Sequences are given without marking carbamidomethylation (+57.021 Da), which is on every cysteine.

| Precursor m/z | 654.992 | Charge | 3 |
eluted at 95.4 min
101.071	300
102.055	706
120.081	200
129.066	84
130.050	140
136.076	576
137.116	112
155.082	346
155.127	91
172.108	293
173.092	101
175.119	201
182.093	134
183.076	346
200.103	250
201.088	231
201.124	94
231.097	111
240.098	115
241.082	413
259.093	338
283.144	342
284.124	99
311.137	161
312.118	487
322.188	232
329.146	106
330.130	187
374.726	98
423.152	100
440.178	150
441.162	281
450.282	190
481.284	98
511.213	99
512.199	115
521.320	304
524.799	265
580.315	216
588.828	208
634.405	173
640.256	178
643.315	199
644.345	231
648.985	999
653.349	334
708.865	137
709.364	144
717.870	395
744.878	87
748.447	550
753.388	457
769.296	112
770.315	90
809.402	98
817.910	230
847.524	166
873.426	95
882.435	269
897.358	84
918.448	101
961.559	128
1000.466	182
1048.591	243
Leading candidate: QAEEAEEQSNVNLAKFR (prob. 0.99)
Chemical formula: C82H131N25O31
Share of listed intensity explained: 81%
Measured neutral mass: 1961.954 Da
Ions assigned: {"175.119": "y1", "322.188": "y2", "450.282": "y3", "521.320": "y4", "634.405": "y5", "748.447": "y6", "374.726": "y6(2+)", "961.559": "y8", "481.284": "y8(2+)", "1048.591": "y9", "524.799": "y9(2+)", "588.828": "y10(2+)", "653.349": "y11(2+)", "717.870": "y12(2+)", "753.388": "y13(2+)", "817.910": "y14(2+)", "882.435": "y15(2+)", "200.103": "b2", "329.146": "b3", "580.315": "y10-17(2+)", "644.345": "y11-18(2+)", "708.865": "y12-18(2+)", "709.364": "y12-17(2+)", "744.878": "y13-17(2+)", "809.402": "y14-17(2+)", "873.426": "y15-18(2+)", "182.093": "b2-18", "183.076": "b2-17", "311.137": "b3-18", "312.118": "b3-17", "440.178": "b4-18", "441.162": "b4-17", "511.213": "b5-18", "512.199": "b5-17", "640.256": "b6-18", "769.296": "b7-18", "897.358": "b8-18", "101.071": "a1", "172.108": "a2", "648.985": "prec-18(3+)", "173.092": "int(AE-28)", "201.088": "int(AE)", "231.097": "int(EE-28)", "241.082": "int(EE-18)", "259.093": "int(EE)", "330.130": "int(AEE)", "102.055": "imm(E)", "120.081": "imm(F)"}

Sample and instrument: Sample: Homo sapiens. Experimental condition: material: breast tumour tissue (FFPE) spiked with super-SILAC mix. The peptides result from digestion with trypsin. Fragmentation by HCD.